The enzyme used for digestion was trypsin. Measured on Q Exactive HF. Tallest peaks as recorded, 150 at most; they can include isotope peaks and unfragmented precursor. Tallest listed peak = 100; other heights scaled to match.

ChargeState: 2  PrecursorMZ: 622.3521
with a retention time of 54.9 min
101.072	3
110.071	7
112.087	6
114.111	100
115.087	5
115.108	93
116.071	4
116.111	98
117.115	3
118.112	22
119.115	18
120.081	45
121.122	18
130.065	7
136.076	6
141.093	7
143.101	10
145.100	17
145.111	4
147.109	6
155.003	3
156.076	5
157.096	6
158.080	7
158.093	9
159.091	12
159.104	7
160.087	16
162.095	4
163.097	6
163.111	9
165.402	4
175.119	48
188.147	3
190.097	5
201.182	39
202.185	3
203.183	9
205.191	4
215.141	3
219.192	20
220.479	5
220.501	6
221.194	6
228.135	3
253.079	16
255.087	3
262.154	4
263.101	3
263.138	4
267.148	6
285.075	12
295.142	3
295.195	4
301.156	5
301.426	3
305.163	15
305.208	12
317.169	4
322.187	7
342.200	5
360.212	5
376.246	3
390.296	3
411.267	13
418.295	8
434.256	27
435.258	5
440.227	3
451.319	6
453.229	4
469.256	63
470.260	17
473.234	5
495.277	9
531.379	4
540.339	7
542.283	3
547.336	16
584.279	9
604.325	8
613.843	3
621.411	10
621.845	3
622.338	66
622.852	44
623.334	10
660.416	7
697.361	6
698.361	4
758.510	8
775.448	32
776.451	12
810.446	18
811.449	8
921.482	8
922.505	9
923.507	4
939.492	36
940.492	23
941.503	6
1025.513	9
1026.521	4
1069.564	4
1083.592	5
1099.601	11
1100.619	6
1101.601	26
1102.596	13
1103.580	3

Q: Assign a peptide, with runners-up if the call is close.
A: (itraq8)-ELLDFFR
Certainty: 0.99
Runners-up: none

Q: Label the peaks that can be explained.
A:
  112.087 immonium R-NH3
  114.111 reporter
  115.108 reporter
  116.111 reporter
  117.115 reporter
  118.112 reporter
  119.115 reporter
  121.122 reporter
  158.093 y(1)-NH3
  175.119 y(1)
  305.163 y(2)-NH3
  322.187 y(2)
  342.200 int(LLD)
  434.256 b(1)
  435.258 b(1)+i
  469.256 y(3)
  470.260 y(3)+i
  547.336 b(2)
  584.279 y(4)
  613.843 precursor-NH3²⁺
  660.416 b(3)
  697.361 y(5)
  698.361 y(5)+i
  775.448 b(4)
  776.451 b(4)+i
  810.446 y(6)
  811.449 y(6)+i
  922.505 b(5)
  923.507 b(5)+i
  1069.564 b(6)

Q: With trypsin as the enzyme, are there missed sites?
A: None.